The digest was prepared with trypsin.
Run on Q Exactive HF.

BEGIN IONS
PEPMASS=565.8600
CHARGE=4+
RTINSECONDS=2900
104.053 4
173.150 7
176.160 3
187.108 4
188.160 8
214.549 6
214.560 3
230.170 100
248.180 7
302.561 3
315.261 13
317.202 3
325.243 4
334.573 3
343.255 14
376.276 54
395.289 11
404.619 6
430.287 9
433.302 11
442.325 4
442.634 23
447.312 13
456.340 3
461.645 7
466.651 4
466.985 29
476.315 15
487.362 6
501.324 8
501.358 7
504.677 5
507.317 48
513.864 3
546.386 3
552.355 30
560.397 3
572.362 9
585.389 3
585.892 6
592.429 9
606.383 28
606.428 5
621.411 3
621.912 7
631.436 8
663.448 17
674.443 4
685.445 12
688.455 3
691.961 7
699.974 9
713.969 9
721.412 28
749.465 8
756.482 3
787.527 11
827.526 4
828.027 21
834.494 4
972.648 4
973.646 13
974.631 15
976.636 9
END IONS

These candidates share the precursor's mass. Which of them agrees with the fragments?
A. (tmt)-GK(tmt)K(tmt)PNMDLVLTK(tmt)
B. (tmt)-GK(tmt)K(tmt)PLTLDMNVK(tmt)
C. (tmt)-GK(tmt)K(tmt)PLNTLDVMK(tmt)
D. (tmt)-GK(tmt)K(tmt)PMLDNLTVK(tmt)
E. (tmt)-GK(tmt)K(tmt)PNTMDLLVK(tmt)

The peptide is (tmt)-GK(tmt)K(tmt)PLNTLDVMK(tmt) (C). The b and y ions that match come to 3 for A, 5 for B, 15 for C, 3 for D and 3 for E.

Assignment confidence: 90%
Fragment annotation: 376.276 is y1+, 507.317 is y2+, 606.383 is y3+, 721.412 is y4+, 834.494 is y5+, 501.358 is b3++, 334.573 is b3+++, 606.428 is b5++, 404.619 is b5+++, 663.448 is b6++, 442.634 is b6+++, 713.969 is b7++, 476.315 is b7+++, 828.027 is b9++, 552.355 is b9+++, 104.053 is imm. M, 230.170 is whole tag